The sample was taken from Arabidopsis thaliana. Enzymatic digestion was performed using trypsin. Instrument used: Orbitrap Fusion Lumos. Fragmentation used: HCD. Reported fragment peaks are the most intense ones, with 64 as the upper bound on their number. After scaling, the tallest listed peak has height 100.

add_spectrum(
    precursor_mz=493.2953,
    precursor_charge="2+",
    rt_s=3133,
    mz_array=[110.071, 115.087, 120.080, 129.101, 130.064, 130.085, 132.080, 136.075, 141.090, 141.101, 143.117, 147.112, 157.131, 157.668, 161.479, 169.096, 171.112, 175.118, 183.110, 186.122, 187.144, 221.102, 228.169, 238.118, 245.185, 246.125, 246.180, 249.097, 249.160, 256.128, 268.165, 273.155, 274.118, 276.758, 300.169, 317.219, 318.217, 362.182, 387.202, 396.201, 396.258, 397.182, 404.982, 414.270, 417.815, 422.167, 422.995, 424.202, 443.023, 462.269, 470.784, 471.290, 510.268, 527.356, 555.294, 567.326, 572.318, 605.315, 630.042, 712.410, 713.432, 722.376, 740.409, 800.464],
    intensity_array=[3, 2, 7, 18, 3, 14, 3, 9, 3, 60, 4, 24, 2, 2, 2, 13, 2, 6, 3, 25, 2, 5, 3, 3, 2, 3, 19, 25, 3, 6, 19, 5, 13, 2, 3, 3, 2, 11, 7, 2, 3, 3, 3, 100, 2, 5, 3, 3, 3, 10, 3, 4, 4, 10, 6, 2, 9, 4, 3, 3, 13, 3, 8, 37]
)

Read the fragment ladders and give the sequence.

Given a precursor m/z of 493.2953 and a charge of 2+, the neutral mass equals 984.576 Da.

Here is the y series, read from the C-terminus and starting from water plus a proton (19.018):
y1 147.112: +128.094 = K
y2 246.180: +99.068 = V
y3 317.219: +71.039 = A
y4 414.270: +97.051 = P
y5 527.356: +113.086 = L/I
y6 713.432: +186.076 = W
y7 800.464: +87.032 = S
Between the last y ion and the whole peptide (MH+): 185.12 = K with the terminal +57.02

b series, read from the N-terminus, starting from a proton (1.007):
b1 186.122: +185.115 = K with the terminal +57.02
b2 273.155: +87.033 = S
b4 572.318: +299.163 = a gap, perhaps L/I + W
b6 740.409: +168.091 = a gap, perhaps A + P
From the last b ion to the whole peptide (MH+, less water): 227.16 = a gap, perhaps K + V

Result: [+57.0215]-KSWIPAVK, 984.576 Da (calculated). These steps cannot tell L from I.

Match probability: 85%
Annotated peaks:
y(1)-H2O 129.101
y(1)-NH3 130.085
PA-CO internal 141.101
AV-CO internal 143.117
y(1) 147.112
PA internal 169.096
AV internal 171.112
b(1) 186.122
y(2)-H2O 228.169
SW-CO internal 246.125
y(2) 246.180
b(2)-NH3 256.128
PAV internal 268.165
b(2) 273.155
SW internal 274.118
WI internal 300.169
y(3) 317.219
SWI internal 387.202
y(4)-H2O 396.258
y(4) 414.270
y(5) 527.356
b(4)-NH3 555.294
b(4) 572.318
a(6) 712.410
y(6) 713.432
b(6) 740.409
y(7) 800.464